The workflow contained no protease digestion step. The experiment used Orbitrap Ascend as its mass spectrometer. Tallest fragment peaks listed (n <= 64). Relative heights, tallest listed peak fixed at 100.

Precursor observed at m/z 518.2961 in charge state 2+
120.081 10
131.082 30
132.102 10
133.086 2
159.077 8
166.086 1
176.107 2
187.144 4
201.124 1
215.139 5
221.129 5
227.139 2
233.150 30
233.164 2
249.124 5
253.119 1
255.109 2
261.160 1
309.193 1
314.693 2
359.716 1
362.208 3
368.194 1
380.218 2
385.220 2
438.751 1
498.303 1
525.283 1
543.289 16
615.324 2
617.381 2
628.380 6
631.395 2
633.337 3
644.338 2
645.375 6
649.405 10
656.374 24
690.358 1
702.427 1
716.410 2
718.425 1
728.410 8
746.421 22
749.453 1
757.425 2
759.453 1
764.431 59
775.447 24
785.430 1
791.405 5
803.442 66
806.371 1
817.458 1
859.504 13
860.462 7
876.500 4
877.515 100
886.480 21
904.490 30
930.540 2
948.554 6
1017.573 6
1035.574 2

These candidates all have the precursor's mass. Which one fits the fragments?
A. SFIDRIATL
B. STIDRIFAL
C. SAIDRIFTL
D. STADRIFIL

Which one? C, SAIDRIFTL. Compare the matched b and y ions: 5 for A, 3 for B, 12 for C and 5 for D.

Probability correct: 99%
Annotation: y1 (132.102); y2 (233.150); y3 (380.218); y5 (649.405); y6 (764.431); y7 (877.515); y8 (948.554); b2 (159.077); b5 (543.289); b6 (656.374); b7 (803.442); b8 (904.490); y2-H2O (215.139); y3-H2O (362.208); y5-H2O (631.395); y6-H2O (746.421); y7-H2O (859.504); y8-H2O (930.540); b5-H2O (525.283); b7-H2O (785.430); b8-H2O (886.480); a2 (131.082); a6 (628.380); a7 (775.447); a8 (876.500); int FT-CO (221.129); int IF-CO (233.164); int FT (249.124); int IF (261.160); int IDR (385.220); int IDRI (498.303); F immonium (120.081)